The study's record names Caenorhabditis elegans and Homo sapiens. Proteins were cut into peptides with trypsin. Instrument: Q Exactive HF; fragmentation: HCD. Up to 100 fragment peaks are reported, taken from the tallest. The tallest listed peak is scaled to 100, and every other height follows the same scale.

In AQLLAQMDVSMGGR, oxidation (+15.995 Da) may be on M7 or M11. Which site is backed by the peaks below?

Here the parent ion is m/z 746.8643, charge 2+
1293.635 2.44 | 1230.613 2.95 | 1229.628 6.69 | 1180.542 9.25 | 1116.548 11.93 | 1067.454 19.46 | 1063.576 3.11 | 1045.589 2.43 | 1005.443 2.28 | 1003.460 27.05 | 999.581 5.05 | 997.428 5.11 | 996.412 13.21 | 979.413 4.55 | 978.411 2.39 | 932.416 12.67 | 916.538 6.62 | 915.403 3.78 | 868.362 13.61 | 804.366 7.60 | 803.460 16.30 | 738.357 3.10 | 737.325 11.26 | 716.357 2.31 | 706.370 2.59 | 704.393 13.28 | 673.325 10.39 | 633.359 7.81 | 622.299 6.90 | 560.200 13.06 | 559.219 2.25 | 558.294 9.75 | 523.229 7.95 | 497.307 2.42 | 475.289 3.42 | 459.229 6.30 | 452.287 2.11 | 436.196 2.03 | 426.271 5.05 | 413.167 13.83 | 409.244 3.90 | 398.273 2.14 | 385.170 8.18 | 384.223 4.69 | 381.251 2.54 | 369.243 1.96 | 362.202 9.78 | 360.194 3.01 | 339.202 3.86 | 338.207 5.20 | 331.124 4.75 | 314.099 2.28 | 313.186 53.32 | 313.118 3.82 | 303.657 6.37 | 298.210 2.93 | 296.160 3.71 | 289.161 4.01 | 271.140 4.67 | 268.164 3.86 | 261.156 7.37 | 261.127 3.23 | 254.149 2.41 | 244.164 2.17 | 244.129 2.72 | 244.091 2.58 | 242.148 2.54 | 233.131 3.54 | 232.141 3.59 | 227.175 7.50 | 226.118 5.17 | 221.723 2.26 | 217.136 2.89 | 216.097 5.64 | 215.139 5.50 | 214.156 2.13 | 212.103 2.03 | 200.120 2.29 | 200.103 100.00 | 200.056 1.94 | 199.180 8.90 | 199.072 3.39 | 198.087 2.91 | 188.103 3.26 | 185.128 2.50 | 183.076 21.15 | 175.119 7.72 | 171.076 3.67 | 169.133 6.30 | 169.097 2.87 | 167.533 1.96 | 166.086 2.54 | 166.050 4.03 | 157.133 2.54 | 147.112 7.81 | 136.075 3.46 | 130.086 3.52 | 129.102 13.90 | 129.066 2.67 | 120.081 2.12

The modification resides on M11; written in full, AQLLAQMDVSM[Oxidation]GGR. Putting the modification on M11 matches y5 at 523.229, y6 at 622.299 and y7 at 737.325; putting it on M7 does not.

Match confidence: 0.99
Peak annotations:
157.133: LA-28 internal
175.119: y1
183.076: b2-17
185.128: LA internal
199.180: LL-28 internal
200.103: b2
214.156: QL-28 internal
227.175: LL internal
232.141: y2
242.148: QL internal
289.161: y3
296.160: b3-17
298.210: LLA internal
313.186: b3
398.273: a4
409.244: b4-17
426.271: b4
436.196: y4
459.229: y5-64
497.307: b5
523.229: y5
558.294: y6-64
622.299: y6
673.325: y7-64
737.325: y7
738.357: prec-17(2+)
804.366: y8-64
868.362: y8
978.411: y9-18
996.412: y9
1003.460: y10-64
1067.454: y10
1116.548: y11-64
1180.542: y11
1229.628: y12-64
1293.635: y12
Likely co-fragmented peptide: QSDVM[Oxidation]IVAGTLTNK, 2+, precursor 746.89. Ions: y1 147.112, b2 216.097, y2 261.156, b3 331.124, y3 362.202, y4 475.289, y6 633.359, y7 704.393, y8 803.460, y9 916.538, y10 1063.576